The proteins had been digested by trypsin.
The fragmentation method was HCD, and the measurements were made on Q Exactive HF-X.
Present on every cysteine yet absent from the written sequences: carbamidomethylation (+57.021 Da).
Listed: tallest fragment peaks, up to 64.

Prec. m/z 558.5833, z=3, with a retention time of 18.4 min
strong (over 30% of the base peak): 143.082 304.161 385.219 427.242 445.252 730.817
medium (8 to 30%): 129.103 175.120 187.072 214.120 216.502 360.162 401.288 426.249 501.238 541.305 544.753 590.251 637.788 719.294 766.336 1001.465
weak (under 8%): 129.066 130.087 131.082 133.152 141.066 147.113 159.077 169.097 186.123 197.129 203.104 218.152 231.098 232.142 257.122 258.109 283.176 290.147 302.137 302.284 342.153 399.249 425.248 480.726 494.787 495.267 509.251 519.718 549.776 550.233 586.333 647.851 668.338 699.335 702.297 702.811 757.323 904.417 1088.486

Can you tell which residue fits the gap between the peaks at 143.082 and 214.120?
Here the gap is 71.038, a match for alanine (A) with its residue mass of 71.037.

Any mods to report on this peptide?
No.

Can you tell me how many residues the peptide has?
Number of residues: 18.

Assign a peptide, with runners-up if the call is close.
1. AAAGEGESPGKEGGGDER, confident

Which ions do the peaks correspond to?
129.066 is internal AG | 143.082 is b2 | 159.077 is internal GE-CO | 175.120 is y1 | 186.123 is a3 | 187.072 is internal GE | 214.120 is b3 | 258.109 is internal AGE | 283.176 is internal PGK | 304.161 is y2 | 501.238 is y10++ | 544.753 is y11++ | 590.251 is y6 | 637.788 is y13++ | 702.297 is y14++ | 719.294 is y7 | 730.817 is y15++ | 757.323 is y16-H2O++ | 766.336 is y16++ | 904.417 is y9 | 1001.465 is y10 | 1088.486 is y11

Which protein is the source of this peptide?
Aspartyl aminopeptidase (Esi_0283_0033, D8LK99), residues 165 to 182.

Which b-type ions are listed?
b2 and b3.

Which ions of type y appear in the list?
y1, y2, y6, y7, y9, y10, y11, y13, y14, y15 and y16.

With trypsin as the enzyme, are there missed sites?
Count: 1. Location: after K11.